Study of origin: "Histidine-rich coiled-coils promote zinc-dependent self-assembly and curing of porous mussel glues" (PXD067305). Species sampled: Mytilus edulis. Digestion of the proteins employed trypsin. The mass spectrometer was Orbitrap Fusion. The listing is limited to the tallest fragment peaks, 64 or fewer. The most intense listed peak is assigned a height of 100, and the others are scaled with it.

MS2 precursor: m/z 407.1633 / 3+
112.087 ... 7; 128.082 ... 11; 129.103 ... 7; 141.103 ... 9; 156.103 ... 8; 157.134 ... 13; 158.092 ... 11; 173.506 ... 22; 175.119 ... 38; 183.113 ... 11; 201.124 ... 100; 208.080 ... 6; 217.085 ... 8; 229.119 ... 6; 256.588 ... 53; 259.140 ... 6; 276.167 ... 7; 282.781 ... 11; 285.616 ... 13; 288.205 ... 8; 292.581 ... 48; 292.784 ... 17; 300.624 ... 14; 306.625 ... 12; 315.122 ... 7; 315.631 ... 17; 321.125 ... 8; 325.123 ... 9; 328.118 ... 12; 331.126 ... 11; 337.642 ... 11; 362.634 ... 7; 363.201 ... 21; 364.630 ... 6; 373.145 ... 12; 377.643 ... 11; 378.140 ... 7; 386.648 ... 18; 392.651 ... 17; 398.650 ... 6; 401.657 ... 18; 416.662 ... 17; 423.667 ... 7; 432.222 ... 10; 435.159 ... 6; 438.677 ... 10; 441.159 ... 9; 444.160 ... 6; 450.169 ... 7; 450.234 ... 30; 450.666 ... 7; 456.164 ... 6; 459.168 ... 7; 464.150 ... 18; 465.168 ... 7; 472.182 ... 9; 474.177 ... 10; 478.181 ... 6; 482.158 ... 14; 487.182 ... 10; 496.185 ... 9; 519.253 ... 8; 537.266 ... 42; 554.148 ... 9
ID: DLDSDVSSSTR and a calcium ion in place of two protons (+37.947 Da), position not fixed by the fragments
Reliability: 90%
Measured neutral mass: 1218.468 Da
Assignments: 201.12 = a2, 537.27 = y5, 175.12 = y1, 450.23 = y4, 363.20 = y3, 386.65 = y7-17(2+), 292.78 = y8(3+), 331.13 = y9(3+), 158.09 = y1-17, 438.68 = y8(2+), 432.22 = y4-18, 487.18 = y9-18(2+), 496.19 = y9(2+), 519.25 = y5-18, 112.09 = Imm-R-17, 276.17 = y2, 229.12 = b2, 259.14 = y2-17